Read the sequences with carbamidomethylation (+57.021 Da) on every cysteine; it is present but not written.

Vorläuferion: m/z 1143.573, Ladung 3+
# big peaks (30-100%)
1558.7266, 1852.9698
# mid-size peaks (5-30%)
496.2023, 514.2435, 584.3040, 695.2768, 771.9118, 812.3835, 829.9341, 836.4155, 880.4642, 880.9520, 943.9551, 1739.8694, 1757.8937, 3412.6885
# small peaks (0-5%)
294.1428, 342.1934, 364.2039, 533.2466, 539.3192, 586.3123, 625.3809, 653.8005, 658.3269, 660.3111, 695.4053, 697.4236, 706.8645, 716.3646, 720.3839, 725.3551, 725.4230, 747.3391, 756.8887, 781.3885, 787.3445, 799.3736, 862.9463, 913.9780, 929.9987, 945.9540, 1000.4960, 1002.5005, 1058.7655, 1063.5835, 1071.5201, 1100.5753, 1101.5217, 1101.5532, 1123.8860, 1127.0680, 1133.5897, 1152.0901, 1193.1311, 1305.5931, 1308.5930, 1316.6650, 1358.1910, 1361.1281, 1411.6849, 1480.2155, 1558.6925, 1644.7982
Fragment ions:
* 514.24 = y(9) 2+
* 584.30 = b(5)
* 725.36 = y(6)
* 781.39 = b(7)-H2O
* 812.38 = y(7)
* 836.42 = y(15) 2+
* 943.96 = y(17) 2+
* 1000.50 = y(18) 2+
* 1305.59 = y(11)
* 1411.68 = b(13)-H2O
* 1480.22 = y(27) 2+
* 1558.73 = y(14)
* 1739.87 = b(16)-H2O
* 1757.89 = b(16)
* 1852.97 = b(17)-H2O
Peptide: DLLQNNTTDITTVINTIPGVFMQSSNFTTSR, 0.90
Mods: none
Molecular formula: C147H238N40O52S
Explained intensity: 53%
Bond coverage: 10 of 30
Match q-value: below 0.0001
Protein match: Iron complex outermembrane recepter protein (SAMN05444388_103414, A0A1M5LCE9)
Protein positions: 65-95
Protein's organism: Flavobacterium johnsoniae
Measured neutral mass: 3427.697 Da
Order not shown by the fragments: D1-Q4, N6-V13, N15-T16, P18-V20, F21-M22, Q23-S24, N26-R31

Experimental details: Source organism: Flavobacterium johnsoniae. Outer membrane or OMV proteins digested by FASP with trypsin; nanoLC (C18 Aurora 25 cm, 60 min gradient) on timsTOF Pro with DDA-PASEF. Experimental condition: medium: CYE medium. Cleavage enzyme: trypsin. The instrument used was timsTOF Pro.